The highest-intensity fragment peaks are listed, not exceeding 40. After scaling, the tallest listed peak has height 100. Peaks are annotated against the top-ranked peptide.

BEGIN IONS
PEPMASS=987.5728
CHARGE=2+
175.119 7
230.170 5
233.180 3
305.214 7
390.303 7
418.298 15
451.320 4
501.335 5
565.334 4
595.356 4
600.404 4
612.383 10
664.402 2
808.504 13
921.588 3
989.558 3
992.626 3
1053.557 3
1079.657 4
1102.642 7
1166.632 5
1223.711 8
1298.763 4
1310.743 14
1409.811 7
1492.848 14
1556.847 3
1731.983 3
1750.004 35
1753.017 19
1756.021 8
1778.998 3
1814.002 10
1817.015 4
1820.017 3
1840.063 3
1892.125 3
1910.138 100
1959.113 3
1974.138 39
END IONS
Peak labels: precursor = 1974.138; b1 = 418.298; y13 = 1310.743; y15-CH4SO = 1492.848; y7 = 808.504; y5 = 612.383; y12 = 1223.711; y1 = 175.119; cleaved tag = 305.214; a1 = 390.303; b9-CH4SO = 1102.642; y14 = 1409.811; b2-CH4SO = 501.335; b9 = 1166.632; b2 = 565.334; y10 = 1079.657; b3-CH4SO = 600.404; b11-CH4SO = 1298.763; y5-NH3 = 595.356; y8 = 921.588; b8-CH4SO = 989.558; y9 = 992.626; b8 = 1053.557; y15 = 1556.847; b3 = 664.402
Best match: [+304.2071]-LM[+15.9949]VSGSSALPVPVLQR (firm)
Modifications: a TMTpro tag on the N-terminus and oxidation on M2; Calculated mass: 1973.1304 Da; Error: +0.3 ppm; Bond coverage: 10 of 15; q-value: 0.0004; Protein: Malonate--CoA ligase ACSF3, mitochondrial (ACSF3, A0A9F5MUZ1); Location: 359-374; Species: Python bivittatus; Observed mass: 1973.131 Da; Residues whose order the peaks leave open: G5-S6, P10-V11, P12-Q15

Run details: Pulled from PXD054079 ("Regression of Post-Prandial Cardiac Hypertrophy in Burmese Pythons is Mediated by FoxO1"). The sample originates from Python bivittatus. Sample details: material: heart ventricle tissue; mixed: pooled feeding timepoints (TMT multiplex). Proteolysis was carried out with trypsin. Which instrument? Q Exactive HF-X. Where isotope peaks gave a fragment's charge, it was converted to its singly charged m/z.